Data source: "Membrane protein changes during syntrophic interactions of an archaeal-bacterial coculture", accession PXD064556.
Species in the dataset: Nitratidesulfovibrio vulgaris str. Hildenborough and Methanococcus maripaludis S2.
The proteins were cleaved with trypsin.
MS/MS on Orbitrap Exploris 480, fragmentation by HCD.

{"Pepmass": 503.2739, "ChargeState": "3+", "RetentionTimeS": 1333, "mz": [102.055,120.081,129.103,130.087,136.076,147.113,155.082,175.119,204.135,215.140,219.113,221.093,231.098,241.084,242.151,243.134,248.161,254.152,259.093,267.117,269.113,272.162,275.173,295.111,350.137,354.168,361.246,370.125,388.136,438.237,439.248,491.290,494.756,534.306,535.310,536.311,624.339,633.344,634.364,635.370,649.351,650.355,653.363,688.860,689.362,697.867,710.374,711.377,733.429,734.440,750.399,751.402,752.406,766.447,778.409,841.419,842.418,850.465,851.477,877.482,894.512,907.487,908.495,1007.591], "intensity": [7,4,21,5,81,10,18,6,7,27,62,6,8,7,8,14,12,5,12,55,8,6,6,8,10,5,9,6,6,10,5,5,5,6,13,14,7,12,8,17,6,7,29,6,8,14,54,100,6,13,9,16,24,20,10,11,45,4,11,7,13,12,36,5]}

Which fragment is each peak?
102.055 [immonium E], 129.103 [y1-H2O+], 130.087 [y1-NH3+], 136.076 [immonium Y], 147.113 [y1+], 204.135 [y2+], 215.140 [a2+], 243.134 [b2+], 275.173 [y3+], 354.168 [b3-H2O+], 370.125 [int. EEE-H2O], 388.136 [int. EEE], 438.237 [y4+], 439.248 [y8-NH3++], 624.339 [y11-H2O++], 633.344 [y11++], 653.363 [y6+], 688.860 [y12-H2O++], 689.362 [y12-H2O++ M+1], 697.867 [y12++], 766.447 [y7+], 877.482 [y8-NH3+], 894.512 [y8+], 1007.591 [y9+]

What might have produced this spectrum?
IEEELQISKYAGK
Confidence: confident